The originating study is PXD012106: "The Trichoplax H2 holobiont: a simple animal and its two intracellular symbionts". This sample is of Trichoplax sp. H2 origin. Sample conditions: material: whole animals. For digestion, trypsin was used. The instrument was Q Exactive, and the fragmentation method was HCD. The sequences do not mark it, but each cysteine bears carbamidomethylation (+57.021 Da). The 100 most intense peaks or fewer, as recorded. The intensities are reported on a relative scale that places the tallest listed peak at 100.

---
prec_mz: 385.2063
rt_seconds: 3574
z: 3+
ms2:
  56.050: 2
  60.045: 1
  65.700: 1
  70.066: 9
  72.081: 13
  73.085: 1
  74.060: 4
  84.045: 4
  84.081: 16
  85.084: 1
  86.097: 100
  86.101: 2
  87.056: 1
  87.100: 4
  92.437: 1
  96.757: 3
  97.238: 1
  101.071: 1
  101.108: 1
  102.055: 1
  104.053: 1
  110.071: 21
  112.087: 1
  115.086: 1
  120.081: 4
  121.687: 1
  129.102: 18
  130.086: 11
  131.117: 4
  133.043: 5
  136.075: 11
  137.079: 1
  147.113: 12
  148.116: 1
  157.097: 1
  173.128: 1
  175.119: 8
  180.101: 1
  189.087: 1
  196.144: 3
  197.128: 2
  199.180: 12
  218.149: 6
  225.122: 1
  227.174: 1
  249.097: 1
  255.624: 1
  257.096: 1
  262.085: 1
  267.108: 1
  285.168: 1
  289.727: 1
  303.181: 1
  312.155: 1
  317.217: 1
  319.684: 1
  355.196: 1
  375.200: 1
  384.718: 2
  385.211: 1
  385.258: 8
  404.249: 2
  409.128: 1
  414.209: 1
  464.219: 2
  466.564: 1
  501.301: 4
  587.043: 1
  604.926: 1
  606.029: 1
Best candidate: LLCEHPSVAK
Estimated confidence: 0.99
Calculated monoisotopic mass: 1152.5961 Da
Observed mass: 1152.597 Da
Residues the ladder does not order: C3-E4
Peak annotations: imm(S) 60.05, imm(P) 70.07, imm(V) 72.08, imm(V) 13C 73.09, y1^2 74.06, imm(E-H2O) 84.05, imm(K-NH3) 84.08, imm(K-NH3) 13C 85.08, imm(L/I) 86.10, imm(L/I) 13C 87.10, imm(K) 101.11, imm(E) 102.06, imm(H) 110.07, y1-H2O 129.10, y1-NH3 130.09, imm(C(cam)) 133.04, y1 147.11, y1 13C 148.12, a2 199.18, y2 218.15, b2 227.17, internal EH-H2O 249.10, internal EH 267.11, y3 317.22, y6^2 319.68, internal PSVA 355.20, y7-H2O^2 375.20, y4 404.25, y8^2 464.22, y5 501.30